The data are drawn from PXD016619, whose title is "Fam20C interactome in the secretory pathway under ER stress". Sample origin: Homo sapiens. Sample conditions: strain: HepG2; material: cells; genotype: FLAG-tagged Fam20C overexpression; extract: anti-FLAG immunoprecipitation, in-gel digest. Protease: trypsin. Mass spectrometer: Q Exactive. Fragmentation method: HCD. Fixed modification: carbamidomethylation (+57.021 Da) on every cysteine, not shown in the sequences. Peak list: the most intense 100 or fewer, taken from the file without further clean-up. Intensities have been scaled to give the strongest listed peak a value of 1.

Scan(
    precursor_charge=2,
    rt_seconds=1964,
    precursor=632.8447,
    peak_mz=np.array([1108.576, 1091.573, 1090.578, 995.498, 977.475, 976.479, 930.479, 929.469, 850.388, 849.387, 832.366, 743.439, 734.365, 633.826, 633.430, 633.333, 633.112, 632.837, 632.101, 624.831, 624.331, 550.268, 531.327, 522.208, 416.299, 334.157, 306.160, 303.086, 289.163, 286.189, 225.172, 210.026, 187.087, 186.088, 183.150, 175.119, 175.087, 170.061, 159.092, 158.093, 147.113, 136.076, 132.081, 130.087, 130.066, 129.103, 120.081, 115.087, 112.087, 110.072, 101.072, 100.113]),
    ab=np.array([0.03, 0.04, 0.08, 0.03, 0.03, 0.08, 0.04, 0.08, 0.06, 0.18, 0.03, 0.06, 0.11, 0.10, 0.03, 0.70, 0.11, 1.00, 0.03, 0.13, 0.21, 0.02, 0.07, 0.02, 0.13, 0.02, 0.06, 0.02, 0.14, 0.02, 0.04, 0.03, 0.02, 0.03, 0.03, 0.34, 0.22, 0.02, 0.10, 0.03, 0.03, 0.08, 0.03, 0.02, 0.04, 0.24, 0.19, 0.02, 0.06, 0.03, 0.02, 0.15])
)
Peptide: RLYWDDLKR
Certainty: 99%
Runners-up: none
Modified residues: none | Calculated monoisotopic mass: 1263.6724 Da | Precursor error: +1.9 ppm | Species: Homo sapiens | Neutral mass: 1263.675 Da
Ion assignments: 175.119 [y1] | 624.331 [parent-NH3^2] | 849.387 [b6] | 624.831 [parent-NH3^2 isotope] | 416.299 [y3] | 734.365 [b5] | 159.092 [imm(W)] | 1090.578 [b8] | 136.076 [imm(Y)] | 531.327 [y4] | 850.388 [b6 isotope] | 112.087 [imm(R-NH3)] | 1091.573 [b8 isotope] | 158.093 [y1-NH3] | 1108.576 [y8] | 832.366 [b6-NH3] | 995.498 [y7] | 286.189 [y2-NH3]